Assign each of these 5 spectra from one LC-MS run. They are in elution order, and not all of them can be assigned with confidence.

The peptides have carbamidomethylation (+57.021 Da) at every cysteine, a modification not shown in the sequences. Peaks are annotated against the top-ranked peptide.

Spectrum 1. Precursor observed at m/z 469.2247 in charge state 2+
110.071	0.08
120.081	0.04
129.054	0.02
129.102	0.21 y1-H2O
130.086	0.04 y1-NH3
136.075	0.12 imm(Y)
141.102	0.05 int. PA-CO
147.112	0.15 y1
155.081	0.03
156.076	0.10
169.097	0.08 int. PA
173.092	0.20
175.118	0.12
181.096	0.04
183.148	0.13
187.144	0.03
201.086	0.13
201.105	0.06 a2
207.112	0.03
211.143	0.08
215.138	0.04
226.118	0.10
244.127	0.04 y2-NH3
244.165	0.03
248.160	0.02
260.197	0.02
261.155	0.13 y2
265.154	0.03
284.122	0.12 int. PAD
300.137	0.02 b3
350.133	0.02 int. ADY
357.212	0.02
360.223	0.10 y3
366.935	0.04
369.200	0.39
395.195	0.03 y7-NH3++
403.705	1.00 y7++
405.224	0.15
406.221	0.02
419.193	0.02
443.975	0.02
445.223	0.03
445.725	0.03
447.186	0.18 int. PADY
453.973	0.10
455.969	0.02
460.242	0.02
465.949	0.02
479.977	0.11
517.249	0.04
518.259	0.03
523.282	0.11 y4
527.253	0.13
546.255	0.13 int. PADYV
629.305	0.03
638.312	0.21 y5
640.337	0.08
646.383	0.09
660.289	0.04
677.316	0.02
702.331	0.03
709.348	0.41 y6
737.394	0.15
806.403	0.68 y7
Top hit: MPADYVNK
Conf.: confident, 99%

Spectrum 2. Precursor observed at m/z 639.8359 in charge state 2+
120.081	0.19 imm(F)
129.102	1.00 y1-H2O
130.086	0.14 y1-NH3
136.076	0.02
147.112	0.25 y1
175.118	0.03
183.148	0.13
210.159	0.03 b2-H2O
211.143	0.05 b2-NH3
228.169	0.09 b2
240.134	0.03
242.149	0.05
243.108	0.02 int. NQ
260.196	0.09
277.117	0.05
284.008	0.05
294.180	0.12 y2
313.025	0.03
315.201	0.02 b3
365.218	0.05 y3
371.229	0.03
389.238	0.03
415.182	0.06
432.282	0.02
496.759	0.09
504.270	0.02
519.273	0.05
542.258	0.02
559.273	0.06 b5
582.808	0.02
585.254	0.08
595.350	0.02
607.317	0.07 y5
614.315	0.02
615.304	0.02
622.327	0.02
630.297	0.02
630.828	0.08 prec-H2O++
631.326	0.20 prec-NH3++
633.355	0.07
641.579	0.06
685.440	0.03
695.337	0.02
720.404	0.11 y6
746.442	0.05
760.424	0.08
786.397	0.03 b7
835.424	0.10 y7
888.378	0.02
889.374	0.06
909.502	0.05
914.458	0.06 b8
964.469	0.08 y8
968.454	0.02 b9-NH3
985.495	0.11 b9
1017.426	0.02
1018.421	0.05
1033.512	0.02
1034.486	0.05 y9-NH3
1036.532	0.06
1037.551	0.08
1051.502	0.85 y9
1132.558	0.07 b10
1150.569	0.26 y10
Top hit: KVSEDLNQAFK
Conf.: confident, 99%

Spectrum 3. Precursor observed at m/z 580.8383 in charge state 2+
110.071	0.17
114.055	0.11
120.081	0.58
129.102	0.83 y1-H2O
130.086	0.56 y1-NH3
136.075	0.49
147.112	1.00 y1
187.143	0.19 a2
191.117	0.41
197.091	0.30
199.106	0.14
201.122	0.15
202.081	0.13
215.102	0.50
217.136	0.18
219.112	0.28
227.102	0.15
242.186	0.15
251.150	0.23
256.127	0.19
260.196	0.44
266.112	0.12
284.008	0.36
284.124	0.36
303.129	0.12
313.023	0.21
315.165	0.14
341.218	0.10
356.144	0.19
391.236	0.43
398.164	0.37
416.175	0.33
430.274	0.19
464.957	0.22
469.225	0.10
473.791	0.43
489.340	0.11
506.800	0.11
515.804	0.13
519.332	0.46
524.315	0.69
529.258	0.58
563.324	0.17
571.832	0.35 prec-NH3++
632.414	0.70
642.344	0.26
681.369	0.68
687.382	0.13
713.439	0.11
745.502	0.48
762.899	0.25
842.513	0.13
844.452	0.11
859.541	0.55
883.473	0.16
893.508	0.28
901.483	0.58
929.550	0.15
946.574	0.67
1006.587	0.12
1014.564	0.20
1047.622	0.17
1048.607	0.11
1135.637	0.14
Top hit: LTSNLLQSRK as its M+1 isotope
Conf.: doubtful, 15%
Close rivals: LTSNLLQ[+0.9840]SRK, doubtful, 10%; LTSN[+0.9840]LLQSRK, doubtful, 10%; KLEM[+15.9949]GNLVLK, doubtful, 10%; something else, tentative, 55%

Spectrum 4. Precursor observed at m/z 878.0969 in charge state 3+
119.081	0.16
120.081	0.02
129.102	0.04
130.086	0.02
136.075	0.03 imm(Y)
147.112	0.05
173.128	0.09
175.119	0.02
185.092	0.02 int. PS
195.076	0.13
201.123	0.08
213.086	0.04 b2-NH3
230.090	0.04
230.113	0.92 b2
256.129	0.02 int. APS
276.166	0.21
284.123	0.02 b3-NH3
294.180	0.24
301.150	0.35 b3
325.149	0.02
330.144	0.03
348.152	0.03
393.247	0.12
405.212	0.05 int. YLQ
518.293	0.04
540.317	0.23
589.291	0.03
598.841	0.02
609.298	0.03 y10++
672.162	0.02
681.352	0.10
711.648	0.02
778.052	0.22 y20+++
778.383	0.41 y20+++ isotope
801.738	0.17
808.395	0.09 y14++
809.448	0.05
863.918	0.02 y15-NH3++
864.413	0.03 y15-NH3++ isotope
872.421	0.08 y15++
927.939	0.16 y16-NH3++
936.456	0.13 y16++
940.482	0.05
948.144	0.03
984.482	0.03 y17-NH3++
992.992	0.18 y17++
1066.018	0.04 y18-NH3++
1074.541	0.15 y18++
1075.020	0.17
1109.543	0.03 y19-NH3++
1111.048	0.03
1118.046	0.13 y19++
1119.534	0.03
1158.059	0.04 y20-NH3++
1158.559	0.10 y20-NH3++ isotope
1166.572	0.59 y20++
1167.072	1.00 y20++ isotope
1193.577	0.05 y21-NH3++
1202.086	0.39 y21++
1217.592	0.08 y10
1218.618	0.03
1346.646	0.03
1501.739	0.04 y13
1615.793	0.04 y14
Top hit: TQAPSYLQQNGVQN[+0.9840]YMKYADAKL
Conf.: fairly confident, 90%

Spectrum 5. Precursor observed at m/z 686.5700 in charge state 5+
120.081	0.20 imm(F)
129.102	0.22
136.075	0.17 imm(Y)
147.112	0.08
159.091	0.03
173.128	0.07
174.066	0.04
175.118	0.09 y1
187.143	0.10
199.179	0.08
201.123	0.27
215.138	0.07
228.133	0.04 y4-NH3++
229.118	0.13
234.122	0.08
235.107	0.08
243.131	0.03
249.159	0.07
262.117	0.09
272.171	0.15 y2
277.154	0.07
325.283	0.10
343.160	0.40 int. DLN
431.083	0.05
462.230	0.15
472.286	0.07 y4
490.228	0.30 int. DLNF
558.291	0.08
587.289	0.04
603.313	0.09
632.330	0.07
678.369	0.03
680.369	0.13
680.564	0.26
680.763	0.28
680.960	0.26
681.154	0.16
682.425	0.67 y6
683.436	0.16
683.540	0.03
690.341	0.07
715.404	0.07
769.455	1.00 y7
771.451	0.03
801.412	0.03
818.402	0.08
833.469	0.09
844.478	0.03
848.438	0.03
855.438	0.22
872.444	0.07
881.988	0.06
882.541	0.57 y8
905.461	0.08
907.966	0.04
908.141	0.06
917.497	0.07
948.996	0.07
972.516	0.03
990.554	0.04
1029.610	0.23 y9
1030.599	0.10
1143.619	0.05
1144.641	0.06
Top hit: QELAM[+15.9949]RGLYHTYHSLLKDLNFLSPISLPR
Conf.: fairly confident, 90%

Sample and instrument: The sample material stems from Homo sapiens. Acquired with HCD fragmentation.